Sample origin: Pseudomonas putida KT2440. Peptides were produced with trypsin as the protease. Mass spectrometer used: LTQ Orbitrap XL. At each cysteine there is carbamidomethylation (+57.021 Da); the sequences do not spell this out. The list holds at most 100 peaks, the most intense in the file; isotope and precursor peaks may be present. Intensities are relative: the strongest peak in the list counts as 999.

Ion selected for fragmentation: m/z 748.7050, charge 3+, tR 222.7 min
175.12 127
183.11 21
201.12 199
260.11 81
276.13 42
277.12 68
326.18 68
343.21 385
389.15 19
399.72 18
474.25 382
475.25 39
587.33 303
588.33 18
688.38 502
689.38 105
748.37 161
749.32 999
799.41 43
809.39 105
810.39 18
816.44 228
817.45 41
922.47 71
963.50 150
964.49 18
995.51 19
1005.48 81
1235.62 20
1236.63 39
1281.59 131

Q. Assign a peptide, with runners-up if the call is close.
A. EVDGEKYLAFEFQTLMPAR 0.99

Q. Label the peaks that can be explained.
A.
175.12 y1
201.12 a2
276.13 FQ internal
277.12 FE internal
326.18 y3-NH3
343.21 y3
399.72 y7-H2O²⁺
474.25 y4
587.33 y5
588.33 y5 isotope
688.38 y6
689.38 y6 isotope
799.41 y7-NH3
816.44 y7
817.45 y7 isotope
922.47 y15²⁺
963.50 y8
1005.48 b9
1281.59 b11

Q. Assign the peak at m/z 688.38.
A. m/z 688.38, ion y6, the last 6 residues (TLMPAR), charge 1+.

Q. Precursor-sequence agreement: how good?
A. Compared with the calculated m/z (748.7050), the error amounts to 0.0 ppm.

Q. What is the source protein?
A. UDP-N-acetylmuramoylalanine--D-glutamate ligase (murD, Q88N78), residues 250 to 268.